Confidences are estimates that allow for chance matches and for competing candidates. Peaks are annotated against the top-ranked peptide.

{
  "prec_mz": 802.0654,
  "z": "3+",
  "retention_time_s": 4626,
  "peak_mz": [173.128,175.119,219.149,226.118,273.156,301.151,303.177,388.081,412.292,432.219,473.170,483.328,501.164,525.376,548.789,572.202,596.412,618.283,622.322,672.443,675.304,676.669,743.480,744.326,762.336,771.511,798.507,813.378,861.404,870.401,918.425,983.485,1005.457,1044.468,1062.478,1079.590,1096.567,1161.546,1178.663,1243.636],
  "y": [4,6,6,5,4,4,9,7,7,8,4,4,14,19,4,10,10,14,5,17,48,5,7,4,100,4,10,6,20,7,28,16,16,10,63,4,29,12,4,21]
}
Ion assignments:
| m/z | ion |
|---|---|
| 175.119 | y1 |
| 303.177 | y3 |
| 432.219 | y4 |
| 618.283 | y6 |
| 675.304 | y7 |
| 762.336 | y8 |
| 861.404 | y9 |
| 918.425 | y10 |
| 1005.457 | y11 |
| 1062.478 | y12 |
| 1161.546 | y13 |
| 388.081 | b3 |
| 501.164 | b4 |
| 572.202 | b5 |
| 813.378 | b7 |
| 870.401 | b8 |
| 983.485 | b9 |
| 1096.567 | b10 |
| 548.789 | b10++ |
| 1243.636 | b11 |
| 622.322 | b11++ |
| 744.326 | y8-H2O |
| 1044.468 | y12-H2O |
| 473.170 | a4 |
| 301.151 | int VGSG |
| 412.292 | int KLGL |
Peptide matches:
1. C[+39.9949]DELAKLGLLFVGSGVSGGEEGAR: 70%
2. another sequence or form: 30%
Neutral mass: 2403.174 Da

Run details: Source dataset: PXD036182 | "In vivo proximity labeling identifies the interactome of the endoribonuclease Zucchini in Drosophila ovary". Material from Drosophila melanogaster was analysed. Ovaries lysed in SDS, acetone precipitated, urea denatured, reduced, alkylated, trypsin digested; biotinylated peptides enriched on streptavidin beads and eluted with acetonitrile/TFA; label-free LC-MS/MS on Orbitrap Eclipse. Experimental condition: material: ovary; genotype: transgenic Zucchini-TurboID; treatment: bait: Zucchini-TurboID; extract: streptavidin-enriched biotinylated peptides. Proteolytic enzyme: trypsin. The measurements used Orbitrap Eclipse as the mass spectrometer and HCD for fragmentation.